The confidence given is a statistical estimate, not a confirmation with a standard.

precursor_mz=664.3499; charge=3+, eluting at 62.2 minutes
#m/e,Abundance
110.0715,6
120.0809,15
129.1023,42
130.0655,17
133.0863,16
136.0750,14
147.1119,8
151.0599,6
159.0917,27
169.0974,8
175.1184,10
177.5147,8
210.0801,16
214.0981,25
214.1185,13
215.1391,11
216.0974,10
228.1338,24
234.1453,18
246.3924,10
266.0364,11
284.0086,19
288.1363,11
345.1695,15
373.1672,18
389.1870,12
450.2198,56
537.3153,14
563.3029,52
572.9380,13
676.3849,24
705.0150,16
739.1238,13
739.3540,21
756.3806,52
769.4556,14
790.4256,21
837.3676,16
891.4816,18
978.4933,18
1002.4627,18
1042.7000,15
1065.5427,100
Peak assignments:
- y1-H2O, 129.1023
- y1, 147.1119
- immonium W, 159.0917
- int(VN), 214.1185
- int(LT), 215.1391
- int(TN), 216.0974
- int(NL), 228.1338
- y2, 234.1453
- a2, 345.1695
- b2, 373.1672
- y4, 450.2198
- y5, 563.3029
- y6, 676.3849
- b6-NH3, 739.3540
- b6, 756.3806
- y7, 790.4256
- y8, 891.4816
- y9, 978.4933
- y10, 1065.5427
Sequences that fit:
#1 WWGIVNVASSTNLLTDSK, probability 90%
Modifications: none; Monoisotopic mass: 1990.0160 Da; Error: +6.0 ppm; Share of listed intensity explained: 63%; Protein: Proto-oncogene Wnt-1 (WNT1, P04628); Taxon: Homo sapiens; Neutral mass: 1990.028 Da; Order not shown by the fragments: G3-N6, V7-A8, T15-D16

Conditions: Species: Homo sapiens. Proteins were cut into peptides with trypsin. The peptide ions were fragmented by HCD.